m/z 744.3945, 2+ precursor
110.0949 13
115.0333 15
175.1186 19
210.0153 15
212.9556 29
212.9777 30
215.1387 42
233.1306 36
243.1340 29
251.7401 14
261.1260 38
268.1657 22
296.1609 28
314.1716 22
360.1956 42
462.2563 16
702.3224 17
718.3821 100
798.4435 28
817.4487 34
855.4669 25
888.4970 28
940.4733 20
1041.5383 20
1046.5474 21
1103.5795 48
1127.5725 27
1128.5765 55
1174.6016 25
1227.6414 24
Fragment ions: y1 (175.1186), a2 (215.1387), b2 (243.1340), b3-H2O (296.1609), b3 (314.1716), y7 (718.3821), y8 (817.4487), y9 (888.4970), y11 (1046.5474), y12 (1103.5795), y13 (1174.6016), y14-H2O (1227.6414)
Interpretation: ELAAGGTAVGTGLNTR
Estimated confidence: firm
Precursor error: +0.3 ppm | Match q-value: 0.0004 | Source protein: Fumarate hydratase, mitochondrial (FH, Q148D3) | Neutral mass: 1486.774 Da | Cleavage: one end was not made by the enzyme | Order not shown by the fragments: E1-L2, G6-T7, G10-T15

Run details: The biological source of the sample is Bos taurus. Recorded for this sample: strain: German Holstein; material: kidney cortex and medulla; medium: total mixed ration, 15% crude protein. Digestion enzyme: trypsin. Run on Q Exactive HF.